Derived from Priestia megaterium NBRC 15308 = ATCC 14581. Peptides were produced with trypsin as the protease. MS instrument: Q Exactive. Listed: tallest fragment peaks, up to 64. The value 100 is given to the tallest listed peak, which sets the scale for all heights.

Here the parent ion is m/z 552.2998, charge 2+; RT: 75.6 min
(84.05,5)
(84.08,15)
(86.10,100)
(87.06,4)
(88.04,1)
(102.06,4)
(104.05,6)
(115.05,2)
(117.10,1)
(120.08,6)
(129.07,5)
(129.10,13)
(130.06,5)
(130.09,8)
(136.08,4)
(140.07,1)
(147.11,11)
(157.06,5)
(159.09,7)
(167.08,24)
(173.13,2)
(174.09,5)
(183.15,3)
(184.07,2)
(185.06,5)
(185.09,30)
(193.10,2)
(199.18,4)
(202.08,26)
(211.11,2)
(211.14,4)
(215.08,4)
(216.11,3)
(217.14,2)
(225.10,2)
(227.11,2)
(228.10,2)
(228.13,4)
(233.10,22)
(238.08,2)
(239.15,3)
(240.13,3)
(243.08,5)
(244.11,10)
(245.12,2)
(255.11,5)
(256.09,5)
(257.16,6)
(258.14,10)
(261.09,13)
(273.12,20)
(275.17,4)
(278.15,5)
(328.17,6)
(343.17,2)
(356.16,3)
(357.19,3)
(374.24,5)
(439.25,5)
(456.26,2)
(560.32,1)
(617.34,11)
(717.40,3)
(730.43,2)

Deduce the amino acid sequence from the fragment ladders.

Precursor m/z 552.2998, charge 2+, neutral mass 1102.585 Da.

y ladder (C-terminus first), start = water + proton (19.018):
y1 147.11: +128.09 = K
y2 275.17: +128.06 = Q
y3 374.24: +99.07 = V
y4 560.32: +186.08 = W
y5 617.34: +57.02 = G
y6 730.43: +113.09 = L/I
The gap from the last y ion to the whole peptide (MH+) is 373.16, which corresponds to an unresolved gap

Combined: {373.16}LGWVQK. These steps give only the mass of each gap. Each L may be isoleucine.

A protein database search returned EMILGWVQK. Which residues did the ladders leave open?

EMI weighs 373.167, for the gap of 373.16.
Whole peptide: calculated 1102.585 Da, measured 1102.585.

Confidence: 99%
Identified fragments:
* 84.05 = imm. E-H2O
* 84.08 = imm. K-NH3
* 86.10 = imm. L/I
* 102.06 = a1
* 104.05 = imm. M
* 129.10 = y1-H2O
* 130.09 = y1-NH3
* 147.11 = y1
* 159.09 = imm. W
* 216.11 = GW-CO internal
* 228.13 = VQ internal
* 233.10 = a2
* 243.08 = b2-H2O
* 244.11 = GW internal
* 257.16 = y2-H2O
* 258.14 = y2-NH3
* 261.09 = b2
* 275.17 = y2
* 343.17 = GWV internal
* 356.16 = b3-H2O
* 357.19 = LGW internal
* 374.24 = y3
* 456.26 = LGWV internal
* 560.32 = y4
* 617.34 = y5
* 730.43 = y6